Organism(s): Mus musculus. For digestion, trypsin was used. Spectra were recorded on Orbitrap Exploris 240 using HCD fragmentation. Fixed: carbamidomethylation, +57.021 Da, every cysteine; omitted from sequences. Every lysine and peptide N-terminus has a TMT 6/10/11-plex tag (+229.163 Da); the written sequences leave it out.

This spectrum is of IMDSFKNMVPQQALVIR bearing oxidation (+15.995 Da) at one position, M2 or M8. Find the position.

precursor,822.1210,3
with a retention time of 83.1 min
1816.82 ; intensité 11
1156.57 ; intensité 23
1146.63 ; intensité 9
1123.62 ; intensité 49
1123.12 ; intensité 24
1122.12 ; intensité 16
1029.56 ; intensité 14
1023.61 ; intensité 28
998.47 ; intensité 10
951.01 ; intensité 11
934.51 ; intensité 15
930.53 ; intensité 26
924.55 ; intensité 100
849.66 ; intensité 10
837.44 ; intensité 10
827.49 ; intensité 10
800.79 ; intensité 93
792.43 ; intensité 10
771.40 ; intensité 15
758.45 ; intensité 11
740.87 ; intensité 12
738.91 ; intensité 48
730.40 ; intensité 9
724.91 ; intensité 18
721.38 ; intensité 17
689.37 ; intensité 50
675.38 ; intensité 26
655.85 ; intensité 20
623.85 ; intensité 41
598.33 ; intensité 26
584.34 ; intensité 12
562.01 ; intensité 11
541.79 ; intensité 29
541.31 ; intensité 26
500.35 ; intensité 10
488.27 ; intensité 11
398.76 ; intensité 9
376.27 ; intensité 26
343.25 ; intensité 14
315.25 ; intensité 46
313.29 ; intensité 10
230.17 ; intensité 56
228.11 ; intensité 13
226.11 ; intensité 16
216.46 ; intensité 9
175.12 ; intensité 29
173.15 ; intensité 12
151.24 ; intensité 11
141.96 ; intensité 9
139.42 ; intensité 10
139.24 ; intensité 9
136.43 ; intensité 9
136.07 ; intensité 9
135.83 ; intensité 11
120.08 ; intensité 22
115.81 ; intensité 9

IM(ox)DSFKNMVPQQALVIR, with M2 as the site. Agreement with b7^2 at 655.85 and y14^2 at 930.53 is found for M2 but not for M8.

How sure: 98%
Peak assignments: immonium F at 120.08; y1 at 175.12; whole tag at 230.17; a1 at 315.25; b1 at 343.25; y4 at 500.35; b3-CH4SO at 541.31; b7^2 at 655.85; b8^2 at 721.38; p-CH4SO^3 at 800.79; y7 at 827.49; y8 at 924.55; y14^2 at 930.53; y9 at 1023.61